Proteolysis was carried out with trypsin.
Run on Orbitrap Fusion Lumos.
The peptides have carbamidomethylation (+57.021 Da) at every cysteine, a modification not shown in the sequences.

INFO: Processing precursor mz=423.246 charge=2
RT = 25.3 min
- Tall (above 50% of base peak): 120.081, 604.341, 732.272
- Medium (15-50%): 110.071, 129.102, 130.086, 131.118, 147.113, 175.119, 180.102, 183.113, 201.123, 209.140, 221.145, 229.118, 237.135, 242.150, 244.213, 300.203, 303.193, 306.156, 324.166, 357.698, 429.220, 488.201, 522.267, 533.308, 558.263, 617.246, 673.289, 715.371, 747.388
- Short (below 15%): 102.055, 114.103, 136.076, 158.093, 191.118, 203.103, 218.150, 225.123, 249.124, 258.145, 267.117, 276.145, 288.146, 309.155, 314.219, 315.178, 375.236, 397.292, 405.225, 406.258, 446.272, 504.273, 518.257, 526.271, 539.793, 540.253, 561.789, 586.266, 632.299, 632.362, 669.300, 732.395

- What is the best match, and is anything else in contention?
  LQASATVR, probability 99%

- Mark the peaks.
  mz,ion
158.093,y1-NH3
175.119,y1
225.123,b2-NH3
242.150,b2
357.698,y7-H2O^2+
375.236,y3
446.272,y4
533.308,y5
604.341,y6
715.371,y7-NH3
732.395,y7

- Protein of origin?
  HEAT repeat domain containing protein (EHI_078260, C4M541), residues 1038 to 1045.

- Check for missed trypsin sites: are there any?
  There are none.